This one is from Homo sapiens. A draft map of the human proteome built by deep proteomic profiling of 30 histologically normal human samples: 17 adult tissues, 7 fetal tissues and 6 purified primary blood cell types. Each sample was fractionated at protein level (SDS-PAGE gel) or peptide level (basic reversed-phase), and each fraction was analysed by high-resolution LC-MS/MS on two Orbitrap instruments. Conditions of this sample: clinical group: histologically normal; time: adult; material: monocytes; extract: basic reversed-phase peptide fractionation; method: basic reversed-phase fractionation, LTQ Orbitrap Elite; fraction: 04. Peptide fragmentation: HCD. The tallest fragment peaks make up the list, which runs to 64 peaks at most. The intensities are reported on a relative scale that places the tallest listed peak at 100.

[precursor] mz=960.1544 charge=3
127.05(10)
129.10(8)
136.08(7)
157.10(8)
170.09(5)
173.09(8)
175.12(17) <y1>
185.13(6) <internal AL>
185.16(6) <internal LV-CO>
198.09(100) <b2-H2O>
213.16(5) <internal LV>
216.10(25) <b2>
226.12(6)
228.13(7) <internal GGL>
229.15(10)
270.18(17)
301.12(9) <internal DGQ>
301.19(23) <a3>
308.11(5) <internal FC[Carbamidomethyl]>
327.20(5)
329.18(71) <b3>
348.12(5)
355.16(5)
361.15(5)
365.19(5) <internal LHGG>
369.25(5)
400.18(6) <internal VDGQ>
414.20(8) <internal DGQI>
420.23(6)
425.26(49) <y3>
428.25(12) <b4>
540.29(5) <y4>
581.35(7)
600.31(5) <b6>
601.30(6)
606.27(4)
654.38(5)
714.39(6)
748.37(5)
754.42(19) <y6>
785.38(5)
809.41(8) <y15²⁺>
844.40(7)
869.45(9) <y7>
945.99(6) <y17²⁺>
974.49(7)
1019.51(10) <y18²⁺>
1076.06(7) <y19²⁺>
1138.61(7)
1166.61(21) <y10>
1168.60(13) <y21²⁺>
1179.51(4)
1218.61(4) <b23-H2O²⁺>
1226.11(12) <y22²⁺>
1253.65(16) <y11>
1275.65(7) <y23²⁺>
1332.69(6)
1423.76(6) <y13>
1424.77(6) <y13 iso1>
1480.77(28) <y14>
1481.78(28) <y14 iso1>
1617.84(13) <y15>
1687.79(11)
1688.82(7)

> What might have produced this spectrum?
{"[Carbamyl]-TALVDGQIFC[Carbamidomethyl]LHGGLSPSIDTLDHIR": "confident"}

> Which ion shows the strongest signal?
The m/z 198.09 peak is b2-H2O, meaning the first 2 residues (TA), charge 1+ after loss of water.

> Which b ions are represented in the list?
b2, b3, b4 and b6.

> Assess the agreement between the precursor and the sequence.
Referenced to the computed m/z of 960.1554, the error is -1.0 ppm.